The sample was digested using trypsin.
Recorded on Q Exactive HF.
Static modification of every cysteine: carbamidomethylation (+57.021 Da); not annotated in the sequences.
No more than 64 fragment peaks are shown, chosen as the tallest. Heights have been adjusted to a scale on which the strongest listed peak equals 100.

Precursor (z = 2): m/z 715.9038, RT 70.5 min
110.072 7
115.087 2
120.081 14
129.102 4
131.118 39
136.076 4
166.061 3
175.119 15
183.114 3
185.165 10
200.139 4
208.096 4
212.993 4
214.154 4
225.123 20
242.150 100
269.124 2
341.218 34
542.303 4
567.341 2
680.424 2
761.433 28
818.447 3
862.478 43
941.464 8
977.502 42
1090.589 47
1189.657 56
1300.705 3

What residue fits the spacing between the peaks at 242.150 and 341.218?
Subtraction gives 99.068, which matches the residue mass of valine (V) (99.068).

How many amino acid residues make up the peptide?
12 residues in total.

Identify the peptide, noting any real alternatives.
{"IQVIDTPYNLVR": "very strong, 99%"}

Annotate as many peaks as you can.
175.119 → y1
761.433 → y6
862.478 → y7
977.502 → y8
1090.589 → y9
1189.657 → y10
242.150 → b2
341.218 → b3
225.123 → b2-NH3
214.154 → a2
136.076 → Y immonium

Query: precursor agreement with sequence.
By calculation the m/z is 715.9037, which means an error of +0.1 ppm.